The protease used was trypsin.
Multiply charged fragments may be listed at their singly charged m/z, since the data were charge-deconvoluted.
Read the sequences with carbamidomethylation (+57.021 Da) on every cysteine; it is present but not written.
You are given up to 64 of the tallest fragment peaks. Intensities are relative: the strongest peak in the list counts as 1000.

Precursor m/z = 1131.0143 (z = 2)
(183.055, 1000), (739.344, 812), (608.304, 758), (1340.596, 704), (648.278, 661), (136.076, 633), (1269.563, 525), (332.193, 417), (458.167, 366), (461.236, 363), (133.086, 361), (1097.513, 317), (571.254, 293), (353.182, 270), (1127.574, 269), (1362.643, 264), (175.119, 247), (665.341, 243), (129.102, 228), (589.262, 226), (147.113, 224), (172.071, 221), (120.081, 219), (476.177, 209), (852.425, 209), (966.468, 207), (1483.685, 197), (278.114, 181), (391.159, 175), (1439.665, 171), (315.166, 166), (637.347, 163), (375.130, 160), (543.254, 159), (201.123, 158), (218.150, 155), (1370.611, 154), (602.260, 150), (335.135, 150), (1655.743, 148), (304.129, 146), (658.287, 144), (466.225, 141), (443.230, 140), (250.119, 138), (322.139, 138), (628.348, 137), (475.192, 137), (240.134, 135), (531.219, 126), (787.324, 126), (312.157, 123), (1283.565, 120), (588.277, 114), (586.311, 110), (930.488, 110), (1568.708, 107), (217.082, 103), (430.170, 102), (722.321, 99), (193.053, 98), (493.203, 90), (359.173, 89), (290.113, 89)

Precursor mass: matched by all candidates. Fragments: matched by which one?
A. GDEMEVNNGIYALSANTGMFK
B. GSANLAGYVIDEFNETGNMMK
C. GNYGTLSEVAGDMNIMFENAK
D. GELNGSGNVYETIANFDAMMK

C; GNYGTLSEVAGDMNIMFENAK.

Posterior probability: 0.99
Marked peaks: y1+ (147.113), y2+ (218.150), y3+ (332.193), y4+ (461.236), y5+ (608.304), y6+ (739.344), y7+ (852.425), y8+ (966.468), y9+ (1097.513), y11+ (1269.563), y12+ (1340.596), y13+ (1439.665), y14+ (1568.708), y15+ (1655.743), b2+ (172.071), b3+ (335.135), b5+ (493.203), y1-H2O+ (129.102), y2-NH3+ (201.123), y3-NH3+ (315.166), y6-NH3+ (722.321), b4-NH3+ (375.130), b5-H2O+ (475.192), b5-NH3+ (476.177), b6-H2O+ (588.277), b6-NH3+ (589.262), int(SE) (217.082), int(NY-CO) (250.119), int(NY) (278.114), int(YGT-H2O) (304.129), int(YGT) (322.139), int(MNI) (359.173), int(FEN) (391.159), immonium F (120.081), immonium Y (136.076)